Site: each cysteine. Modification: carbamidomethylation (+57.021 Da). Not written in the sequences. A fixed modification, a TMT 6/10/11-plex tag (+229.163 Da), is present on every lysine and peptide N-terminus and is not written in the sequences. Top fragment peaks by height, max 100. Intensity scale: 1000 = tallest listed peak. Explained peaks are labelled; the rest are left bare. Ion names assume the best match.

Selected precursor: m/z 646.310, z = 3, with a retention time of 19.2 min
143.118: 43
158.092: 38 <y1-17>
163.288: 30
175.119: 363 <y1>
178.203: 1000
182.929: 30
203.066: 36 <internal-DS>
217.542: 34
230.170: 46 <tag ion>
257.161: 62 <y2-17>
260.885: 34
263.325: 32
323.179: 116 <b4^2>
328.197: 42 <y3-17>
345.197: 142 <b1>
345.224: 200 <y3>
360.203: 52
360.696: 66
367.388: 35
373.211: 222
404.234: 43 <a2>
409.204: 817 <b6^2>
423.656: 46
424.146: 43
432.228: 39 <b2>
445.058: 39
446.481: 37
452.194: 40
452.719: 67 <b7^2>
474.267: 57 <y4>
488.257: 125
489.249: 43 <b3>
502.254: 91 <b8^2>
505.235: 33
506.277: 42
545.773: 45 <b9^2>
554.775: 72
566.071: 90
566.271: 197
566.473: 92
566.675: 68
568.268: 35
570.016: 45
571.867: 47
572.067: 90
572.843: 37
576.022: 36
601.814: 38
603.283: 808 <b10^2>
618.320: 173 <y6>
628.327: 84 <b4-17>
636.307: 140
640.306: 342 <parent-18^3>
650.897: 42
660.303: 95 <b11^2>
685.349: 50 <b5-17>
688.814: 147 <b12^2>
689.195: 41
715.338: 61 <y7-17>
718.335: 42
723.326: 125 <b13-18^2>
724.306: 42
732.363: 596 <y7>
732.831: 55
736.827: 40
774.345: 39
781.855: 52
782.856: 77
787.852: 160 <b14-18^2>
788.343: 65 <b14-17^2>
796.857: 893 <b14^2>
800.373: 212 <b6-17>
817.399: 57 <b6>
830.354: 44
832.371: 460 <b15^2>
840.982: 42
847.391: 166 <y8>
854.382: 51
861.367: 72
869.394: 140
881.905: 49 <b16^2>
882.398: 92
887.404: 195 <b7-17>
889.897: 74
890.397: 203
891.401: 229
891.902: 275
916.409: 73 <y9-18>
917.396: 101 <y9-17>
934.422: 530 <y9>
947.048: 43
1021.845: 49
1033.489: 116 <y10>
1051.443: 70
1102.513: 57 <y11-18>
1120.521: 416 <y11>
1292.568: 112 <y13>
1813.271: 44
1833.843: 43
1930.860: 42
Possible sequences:
* DSGRGDSVSDNGSEAVR: high, 99%
Modified residues: only the fixed ones | Chemical formula: C72[13C]4H126N25[15N]O33 | Monoisotopic mass: 1935.9085 Da | Bond coverage: 15 of 16 | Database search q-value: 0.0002 | Organism: Mus musculus | Neutral mass: 1935.908 Da | Order not fixed by the main ion series: G5-D6

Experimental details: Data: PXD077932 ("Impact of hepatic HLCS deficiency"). The sample analysed here came from Mus musculus. Sample details: run type: fraction series; material: liver; genotype: Hlcs floxed; time: 24 h fasted; tmt mix: eGFP-injected control and iCre-injected Hlcs liver knockout; fraction: 12. The digest was prepared with trypsin. Instrument: Orbitrap Fusion Lumos; fragmentation: HCD.